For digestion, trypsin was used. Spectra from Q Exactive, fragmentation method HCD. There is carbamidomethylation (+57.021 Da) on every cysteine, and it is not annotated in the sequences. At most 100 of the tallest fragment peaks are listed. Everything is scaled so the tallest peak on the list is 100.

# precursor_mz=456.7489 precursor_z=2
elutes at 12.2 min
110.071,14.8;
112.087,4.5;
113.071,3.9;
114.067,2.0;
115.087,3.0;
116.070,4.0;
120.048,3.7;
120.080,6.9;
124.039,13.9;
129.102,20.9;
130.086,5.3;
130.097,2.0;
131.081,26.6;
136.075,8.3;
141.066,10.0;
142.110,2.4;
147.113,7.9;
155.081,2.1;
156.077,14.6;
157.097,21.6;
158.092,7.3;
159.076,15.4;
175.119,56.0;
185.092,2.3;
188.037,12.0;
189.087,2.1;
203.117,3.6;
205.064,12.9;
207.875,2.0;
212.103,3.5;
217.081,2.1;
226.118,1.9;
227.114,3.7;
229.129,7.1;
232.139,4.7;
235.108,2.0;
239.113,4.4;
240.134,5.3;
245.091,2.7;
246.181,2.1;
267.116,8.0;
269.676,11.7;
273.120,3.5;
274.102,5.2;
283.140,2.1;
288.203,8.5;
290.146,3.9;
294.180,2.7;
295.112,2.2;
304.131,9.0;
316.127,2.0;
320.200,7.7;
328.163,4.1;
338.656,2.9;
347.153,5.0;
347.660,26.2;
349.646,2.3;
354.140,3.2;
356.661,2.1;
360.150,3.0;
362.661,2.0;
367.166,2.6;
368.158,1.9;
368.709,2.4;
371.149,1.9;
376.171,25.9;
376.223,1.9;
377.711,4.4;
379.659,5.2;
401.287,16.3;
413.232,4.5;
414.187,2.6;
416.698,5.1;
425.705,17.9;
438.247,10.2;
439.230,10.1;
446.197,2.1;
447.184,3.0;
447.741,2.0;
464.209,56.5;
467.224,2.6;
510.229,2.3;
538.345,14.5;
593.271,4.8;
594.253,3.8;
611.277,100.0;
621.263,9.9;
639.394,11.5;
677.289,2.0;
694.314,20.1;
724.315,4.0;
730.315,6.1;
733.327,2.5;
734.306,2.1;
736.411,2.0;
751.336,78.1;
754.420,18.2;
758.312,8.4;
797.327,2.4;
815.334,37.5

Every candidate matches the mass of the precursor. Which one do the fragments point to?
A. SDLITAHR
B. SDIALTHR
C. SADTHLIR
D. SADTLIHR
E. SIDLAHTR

SADTHLIR, labeled C. Count of matched b and y ions: 2 for A, 2 for B, 12 for C, 10 for D and 2 for E.

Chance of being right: 0.99
Annotated peaks:
175.119,y1
131.081,a2
754.420,y6
401.287,y3
159.076,b2
110.071,immonium H
538.345,y4
269.676,y4 2+
639.394,y5
141.066,b2-H2O
288.203,y2
320.200,y5 2+
158.092,y1-NH3
274.102,b3
112.087,immonium R-NH3
413.232,y7 2+
377.711,y6 2+
354.140,DTH internal
467.224,DTHL internal
368.709,y6-H2O 2+
736.411,y6-H2O
447.741,p-H2O 2+